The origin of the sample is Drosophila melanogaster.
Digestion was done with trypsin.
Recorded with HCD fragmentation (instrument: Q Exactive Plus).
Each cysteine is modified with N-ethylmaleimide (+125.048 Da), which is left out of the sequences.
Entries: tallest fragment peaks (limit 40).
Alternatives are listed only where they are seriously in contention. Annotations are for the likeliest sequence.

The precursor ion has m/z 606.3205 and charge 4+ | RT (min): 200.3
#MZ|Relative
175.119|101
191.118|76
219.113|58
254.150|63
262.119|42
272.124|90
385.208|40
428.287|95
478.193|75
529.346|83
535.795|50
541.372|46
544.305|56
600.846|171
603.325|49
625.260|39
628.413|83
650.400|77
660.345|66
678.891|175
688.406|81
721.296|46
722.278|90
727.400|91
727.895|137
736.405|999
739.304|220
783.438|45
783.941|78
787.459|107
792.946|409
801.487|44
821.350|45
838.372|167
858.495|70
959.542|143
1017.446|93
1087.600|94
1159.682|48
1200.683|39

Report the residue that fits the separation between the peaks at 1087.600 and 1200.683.
Observed difference: 113.083. Matching residue: leucine or isoleucine (L/I). Residue mass: 113.084.

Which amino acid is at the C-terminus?
That is arginine (R).

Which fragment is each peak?
175.119: y1, 191.118: a2, 219.113: b2, 262.119: int. FN, 272.124: int. N[Deamidated]GV, 385.208: int. VIN[Deamidated]G, 478.193: b5, 535.795: y9-NH3++, 544.305: y9++, 600.846: y10++, 625.260: b6, 650.400: y5, 678.891: y12++, 721.296: b7-H2O, 722.278: b7-NH3, 727.400: y13-H2O++, 727.895: y13-NH3++, 736.405: y13++, 739.304: b7, 783.941: y14-H2O++, 787.459: y6, 792.946: y14++, 821.350: b8-NH3, 838.372: b8, 858.495: y7, 959.542: y8, 1087.600: y9, 1200.683: y10

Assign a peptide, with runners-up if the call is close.
FASGDFNVIN[Deamidated]GVLQTAHSLFKR (99%)

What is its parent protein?
Exportin-2 (Cse1, Q9XZU1), residues 141 to 162.

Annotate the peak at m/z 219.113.
What appears at m/z 219.113 is b2, namely the first 2 residues (FA), charge 1+.